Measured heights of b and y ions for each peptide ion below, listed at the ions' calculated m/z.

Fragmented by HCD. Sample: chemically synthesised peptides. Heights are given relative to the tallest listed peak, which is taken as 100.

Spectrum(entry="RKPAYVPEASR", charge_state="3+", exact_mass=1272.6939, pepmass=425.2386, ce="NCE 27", mzs=[559.283, 280.145, 715.425, 358.216, 616.357, 308.682, 462.231, 333.188, 453.293, 658.352, 329.680, 175.119, 285.203, 262.151, 821.415, 227.150, 406.742, 506.782], intensities=[100, 60, 17, 15, 14, 13, 11, 8, 5, 3, 2, 2, 1, 1, 1, 1, 1, 1], ann=["y5+", "y5++", "b6+", "b6++", "b5+", "b5++", "y4+", "y3+", "b4+", "y6+", "y6++", "y1+", "b2+", "y2+", "y7+", "b4++", "b7++", "b9++"])

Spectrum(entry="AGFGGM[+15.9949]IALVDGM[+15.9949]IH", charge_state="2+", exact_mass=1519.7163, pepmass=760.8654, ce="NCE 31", mzs=[871.434, 473.218, 156.077, 800.397, 588.245, 687.313, 984.518, 537.213, 623.302, 269.161, 650.297, 721.334, 333.156, 834.418, 1188.575, 1245.597, 276.134, 416.196, 1131.554, 933.486, 129.066], intensities=[100, 83, 81, 65, 65, 63, 37, 33, 26, 23, 20, 16, 11, 11, 10, 10, 7, 6, 6, 5, 2], ann=["y8+", "y4+", "y1+", "y7+", "y5+", "y6+", "y9+", "b6+", "y12++", "y2+", "b7+", "b8+", "b4+", "b9+", "y11+", "y12+", "b3+", "y3+", "y10+", "b10+", "b2+"])

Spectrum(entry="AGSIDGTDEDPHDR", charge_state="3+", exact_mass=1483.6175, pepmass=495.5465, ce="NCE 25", mzs=[578.729, 524.258, 262.632, 635.271, 216.098, 521.215, 492.704, 175.119, 129.066, 639.284, 678.787, 707.297, 883.354, 290.146, 329.182, 768.327, 1156.450, 427.205, 442.181, 444.209, 384.667], intensities=[100, 21, 16, 14, 13, 10, 8, 7, 6, 5, 4, 4, 4, 3, 3, 3, 1, 1, 1, 1, 1], ann=["y10++", "y4+", "y4++", "y11++", "b3+", "y9++", "y8++", "y1+", "b2+", "y5+", "y12++", "y13++", "y7+", "y2+", "b4+", "y6+", "y10+", "y3+", "y7++", "b5+", "y6++"])

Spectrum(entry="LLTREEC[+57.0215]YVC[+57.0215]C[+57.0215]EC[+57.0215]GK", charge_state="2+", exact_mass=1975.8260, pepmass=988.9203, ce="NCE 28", mzs=[813.269, 1164.572, 364.165, 1613.676, 1324.602, 204.134, 653.238, 1065.503, 912.337, 1773.706, 1484.633, 742.409, 493.208, 1235.431, 902.440, 875.836, 1075.401, 147.113, 613.367], intensities=[100, 99, 70, 44, 37, 36, 32, 30, 26, 26, 25, 23, 23, 20, 19, 16, 12, 11, 9], ann=["y6+", "b9+", "y3+", "b12+", "b10+", "y2+", "y5+", "b8+", "y7+", "b13+", "b11+", "b6+", "y4+", "y9+", "b7+", "y13++", "y8+", "y1+", "b5+"])

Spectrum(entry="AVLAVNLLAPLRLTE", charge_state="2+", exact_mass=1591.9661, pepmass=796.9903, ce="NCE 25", mzs=[799.467, 728.430, 912.551, 1139.678, 355.234, 1025.635, 681.429, 284.197, 454.302, 794.513, 568.345, 865.551, 1238.747, 171.113, 711.938, 1309.784, 723.464, 518.293, 249.108, 619.877, 1344.873, 148.060, 655.396, 1422.868, 1231.788, 672.940, 362.192, 616.398, 631.377, 1075.687], intensities=[100, 88, 67, 58, 53, 46, 28, 28, 25, 20, 19, 17, 17, 11, 9, 8, 6, 6, 6, 3, 3, 3, 3, 3, 3, 3, 2, 1, 1, 1], ann=["y7+", "y6+", "y8+", "y10+", "b4+", "y9+", "b7+", "b3+", "b5+", "b8+", "b6+", "b9+", "y11+", "b2+", "y13++", "y12+", "b14++", "y4+", "y2+", "y11++", "b13+", "y1+", "y12++", "y13+", "b12+", "b13++", "y3+", "b12++", "y5+", "b11+"])

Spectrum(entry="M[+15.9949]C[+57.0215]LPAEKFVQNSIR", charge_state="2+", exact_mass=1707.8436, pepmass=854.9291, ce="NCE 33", mzs=[1288.701, 308.073, 421.157, 644.854, 175.119, 863.473, 991.568, 701.396, 1120.611, 716.405, 1401.785, 1191.648, 617.337, 489.278, 496.288, 596.328], intensities=[100, 39, 38, 36, 24, 19, 17, 10, 10, 10, 9, 8, 6, 4, 3, 3], ann=["y11+", "b2+", "b3+", "y11++", "y1+", "y7+", "y8+", "y12++", "y9+", "y6+", "y12+", "y10+", "y5+", "y4+", "y8++", "y10++"])

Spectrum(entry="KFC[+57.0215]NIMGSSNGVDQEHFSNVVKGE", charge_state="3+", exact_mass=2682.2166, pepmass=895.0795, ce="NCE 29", mzs=[333.177, 1076.962, 1126.497, 663.328, 1176.031, 148.060, 432.245, 1010.955, 902.891, 794.369, 945.435, 1016.516, 598.763, 976.425, 1019.941, 879.457, 938.422, 436.201, 1139.497, 1196.519, 732.389, 276.171, 851.390, 550.244, 637.312, 508.762, 1067.497, 205.082, 513.231, 834.361, 694.826], intensities=[100, 47, 34, 23, 21, 17, 17, 16, 15, 15, 14, 12, 11, 9, 9, 9, 8, 7, 7, 7, 7, 7, 7, 6, 6, 6, 5, 5, 4, 4, 4], ann=["y3+", "b19++", "b20++", "b5+", "b21++", "y1+", "y4+", "y19++", "b16++", "b6+", "y18++", "y9+", "b11++", "b17++", "b18++", "y8+", "b8+", "b3+", "b10+", "b11+", "y7+", "b2+", "b7+", "b4+", "y11++", "y9++", "y20++", "y2+", "b9++", "b15++", "y12++"])